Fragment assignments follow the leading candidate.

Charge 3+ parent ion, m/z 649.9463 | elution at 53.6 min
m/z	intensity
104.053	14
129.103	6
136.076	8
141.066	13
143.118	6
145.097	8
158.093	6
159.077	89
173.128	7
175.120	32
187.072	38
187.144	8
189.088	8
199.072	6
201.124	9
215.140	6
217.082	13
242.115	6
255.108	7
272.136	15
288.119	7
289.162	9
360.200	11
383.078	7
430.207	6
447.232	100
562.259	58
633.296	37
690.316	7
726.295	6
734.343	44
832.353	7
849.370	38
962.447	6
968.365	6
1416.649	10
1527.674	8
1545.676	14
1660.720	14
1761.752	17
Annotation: 175.120: y1; 289.162: y2; 360.200: y3; 447.232: y4; 562.259: y5; 633.296: y6; 734.343: y7; 849.370: y8; 962.447: y9; 1545.676: y14; 1660.720: y15; 1761.752: y16; 187.072: b2; 288.119: b3; 158.093: y1-NH3; 272.136: y2-NH3; 430.207: y4-NH3; 832.353: y8-NH3; 1527.674: y14-H2O; 968.365: b9-H2O; 159.077: a2; 173.128: internal SI-CO; 187.144: internal TL-CO; 189.088: internal TD-CO; 199.072: internal TD-H2O; 201.124: internal SI; 215.140: internal TL; 217.082: internal TD; 104.053: M immonium
Best candidate: DATDESIMTLDTADSANR with a sodium ion in place of a proton (+21.982 Da); the site is not settled (high, 90%)
Precursor neutral mass: 1946.817 Da

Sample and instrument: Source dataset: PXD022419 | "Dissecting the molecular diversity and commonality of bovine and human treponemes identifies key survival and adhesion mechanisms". Experimental condition: material: cell pellet. Protease used: trypsin. The mass spectrometer used for acquisition was Q Exactive.